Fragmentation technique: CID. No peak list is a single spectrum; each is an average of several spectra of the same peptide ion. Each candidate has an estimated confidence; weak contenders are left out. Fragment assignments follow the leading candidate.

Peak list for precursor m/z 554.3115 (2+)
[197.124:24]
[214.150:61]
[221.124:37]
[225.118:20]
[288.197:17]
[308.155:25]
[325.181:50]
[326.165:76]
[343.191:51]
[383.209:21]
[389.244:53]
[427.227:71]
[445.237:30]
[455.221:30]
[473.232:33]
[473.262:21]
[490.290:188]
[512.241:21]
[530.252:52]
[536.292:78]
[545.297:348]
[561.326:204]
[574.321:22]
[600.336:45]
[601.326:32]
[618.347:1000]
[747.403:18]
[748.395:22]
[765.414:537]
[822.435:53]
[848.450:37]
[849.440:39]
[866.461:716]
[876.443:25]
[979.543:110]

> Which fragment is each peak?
[(288.20, "y2 +LR"), (389.24, "y3 +T"), (490.29, "y4 +T"), (561.33, "y5 +A"), (618.35, "y6 +G"), (765.41, "y7 +F"), (383.21, "y7^2+"), (866.46, "y8 +T"), (979.54, "y9 +L"), (343.19, "b3 +QLT"), (473.26, "y4-NH3"), (600.34, "y6-H2O"), (601.33, "y6-NH3"), (747.40, "y7-H2O"), (748.40, "y7-NH3"), (848.45, "y8-H2O"), (849.44, "y8-NH3"), (225.12, "b2-NH3"), (325.18, "b3-H2O"), (326.17, "b3-NH3"), (473.23, "b4-NH3"), (530.25, "b5-NH3"), (214.15, "a2"), (545.30, "parent-H2O^2+")]

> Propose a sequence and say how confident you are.
QLTFGATTLR (99%)

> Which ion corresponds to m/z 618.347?
The annotation at m/z 618.347 is y6, which stands for the last 6 residues (GATTLR), charge 1+.

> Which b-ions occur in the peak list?
b3.

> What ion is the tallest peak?
What appears at m/z 618.347 is y6, namely the last 6 residues (GATTLR), charge 1+.